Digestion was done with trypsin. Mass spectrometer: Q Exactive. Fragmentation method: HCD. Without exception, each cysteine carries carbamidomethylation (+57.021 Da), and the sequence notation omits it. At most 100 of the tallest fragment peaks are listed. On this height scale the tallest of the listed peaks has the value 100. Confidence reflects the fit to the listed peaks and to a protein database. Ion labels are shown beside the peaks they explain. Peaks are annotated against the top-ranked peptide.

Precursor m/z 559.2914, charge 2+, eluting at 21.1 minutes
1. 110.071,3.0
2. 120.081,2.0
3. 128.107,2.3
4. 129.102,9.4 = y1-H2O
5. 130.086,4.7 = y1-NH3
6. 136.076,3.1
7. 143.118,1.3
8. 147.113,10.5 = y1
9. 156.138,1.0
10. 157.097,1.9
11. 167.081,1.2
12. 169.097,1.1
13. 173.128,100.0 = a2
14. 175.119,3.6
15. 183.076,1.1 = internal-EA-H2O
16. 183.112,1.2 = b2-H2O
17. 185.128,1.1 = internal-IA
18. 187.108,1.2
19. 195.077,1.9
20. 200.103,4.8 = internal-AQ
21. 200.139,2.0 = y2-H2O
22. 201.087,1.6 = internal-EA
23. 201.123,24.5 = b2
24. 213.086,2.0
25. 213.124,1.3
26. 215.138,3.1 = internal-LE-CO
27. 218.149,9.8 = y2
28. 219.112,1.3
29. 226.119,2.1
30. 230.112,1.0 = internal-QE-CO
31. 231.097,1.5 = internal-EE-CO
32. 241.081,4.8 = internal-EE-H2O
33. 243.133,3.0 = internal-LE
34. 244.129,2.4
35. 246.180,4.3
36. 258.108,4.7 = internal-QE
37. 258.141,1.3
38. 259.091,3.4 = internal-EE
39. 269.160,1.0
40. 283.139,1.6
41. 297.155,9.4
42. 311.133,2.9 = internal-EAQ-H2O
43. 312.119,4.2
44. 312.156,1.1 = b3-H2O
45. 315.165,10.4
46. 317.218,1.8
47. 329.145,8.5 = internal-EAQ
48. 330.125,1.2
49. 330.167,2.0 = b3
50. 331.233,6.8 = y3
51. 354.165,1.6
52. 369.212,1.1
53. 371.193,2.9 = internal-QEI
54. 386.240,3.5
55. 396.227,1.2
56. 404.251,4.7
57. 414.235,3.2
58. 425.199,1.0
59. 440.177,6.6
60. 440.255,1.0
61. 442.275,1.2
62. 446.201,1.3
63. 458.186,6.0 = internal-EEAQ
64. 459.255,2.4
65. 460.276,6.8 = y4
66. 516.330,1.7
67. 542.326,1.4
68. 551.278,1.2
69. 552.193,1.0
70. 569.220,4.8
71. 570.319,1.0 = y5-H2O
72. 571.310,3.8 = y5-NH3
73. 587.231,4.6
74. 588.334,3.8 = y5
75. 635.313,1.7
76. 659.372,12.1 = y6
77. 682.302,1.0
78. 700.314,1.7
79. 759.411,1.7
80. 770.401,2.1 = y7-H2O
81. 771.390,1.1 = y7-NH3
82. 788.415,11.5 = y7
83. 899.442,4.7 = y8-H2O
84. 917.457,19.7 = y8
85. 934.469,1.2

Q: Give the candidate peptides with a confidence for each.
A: SLEEAQEIAK, very high

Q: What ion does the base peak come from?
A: For m/z 173.128, the assignment is a2: the first 2 residues (SL), charge 1+, minus CO.

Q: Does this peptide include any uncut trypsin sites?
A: Zero missed sites.

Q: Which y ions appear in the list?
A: y1, y2, y3, y4, y5, y6, y7 and y8.